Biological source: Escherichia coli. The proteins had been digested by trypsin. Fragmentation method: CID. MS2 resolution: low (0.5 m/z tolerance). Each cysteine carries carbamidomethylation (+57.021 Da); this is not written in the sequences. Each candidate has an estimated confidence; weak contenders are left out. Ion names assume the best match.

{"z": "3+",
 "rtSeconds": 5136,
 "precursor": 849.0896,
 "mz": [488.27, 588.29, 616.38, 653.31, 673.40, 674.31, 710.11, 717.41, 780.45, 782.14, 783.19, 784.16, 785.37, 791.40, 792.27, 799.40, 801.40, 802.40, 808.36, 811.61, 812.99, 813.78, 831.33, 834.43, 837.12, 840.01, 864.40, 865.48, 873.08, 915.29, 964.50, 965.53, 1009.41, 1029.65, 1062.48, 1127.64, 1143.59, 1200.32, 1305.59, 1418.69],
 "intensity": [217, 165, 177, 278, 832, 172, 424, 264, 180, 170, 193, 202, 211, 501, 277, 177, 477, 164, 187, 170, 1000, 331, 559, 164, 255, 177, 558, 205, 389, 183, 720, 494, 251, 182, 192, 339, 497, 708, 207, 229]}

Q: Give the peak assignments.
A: 488.27 (y4); 616.38 (y5); 673.40 (y6); 801.40 (y7); 964.50 (y8); 1127.64 (y9); 915.29 (y16^2); 588.29 (b5); 717.41 (b6); 864.40 (b7); 1062.48 (b9); 1305.59 (b12); 653.31 (b12^2); 1418.69 (b13); 710.11 (b13^2); 791.40 (b14^2); 873.08 (b15^2); 1029.65 (b18^2); 1143.59 (b20^2); 1200.32 (b21^2); 674.31 (y6 M+1); 802.40 (y7 M+1); 865.48 (b7 M+1)

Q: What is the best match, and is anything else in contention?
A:
1. LLTM[+15.9949]IEM[+15.9949]PTGGELYYQGQDLLK: 99%

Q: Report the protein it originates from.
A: Dipeptide transport ATP-binding protein DppF (dppF, P37313), residues 67 to 88.

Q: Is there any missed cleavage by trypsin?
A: The peptide contains none.

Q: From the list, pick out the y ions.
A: y4, y5, y6, y7, y8, y9 and y16.